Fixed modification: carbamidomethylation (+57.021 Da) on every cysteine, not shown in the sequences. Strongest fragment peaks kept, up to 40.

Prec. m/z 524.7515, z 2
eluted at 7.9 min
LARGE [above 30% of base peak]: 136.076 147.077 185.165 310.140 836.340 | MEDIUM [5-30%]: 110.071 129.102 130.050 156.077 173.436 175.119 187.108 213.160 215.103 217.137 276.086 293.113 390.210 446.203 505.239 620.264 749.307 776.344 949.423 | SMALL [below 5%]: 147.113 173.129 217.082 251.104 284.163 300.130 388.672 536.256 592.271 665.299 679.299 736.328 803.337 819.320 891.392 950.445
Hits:
1. VLSEDDNTR [0.99]
PTMs: none | Molecular formula: C41H69N13O19 | Calculated mass: 1047.4833 Da | Error: +4.9 ppm | Share of listed intensity explained: 41% | Neutral mass: 1047.488 Da | Specificity: one end was not made by the enzyme
Explained peaks:
175.119	y1
185.165	a2
213.160	b2
217.082	SE internal
390.210	y3
505.239	y4
620.264	y5
749.307	y6
819.320	y7-NH3
836.340	y7
949.423	y8

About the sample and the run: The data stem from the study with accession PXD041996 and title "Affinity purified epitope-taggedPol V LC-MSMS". The biological source of the sample is Arabidopsis thaliana. Experimental condition: strain: T87 cell line; material: cultured cells; genotype: stably expressing 3xFLAG-10xHis-NRPE1 and GFP; extract: anti-FLAG affinity purified Pol V complex; medium: JPL3 medium. For digestion, trypsin was used. MS instrument: Q Exactive | fragmentation: HCD.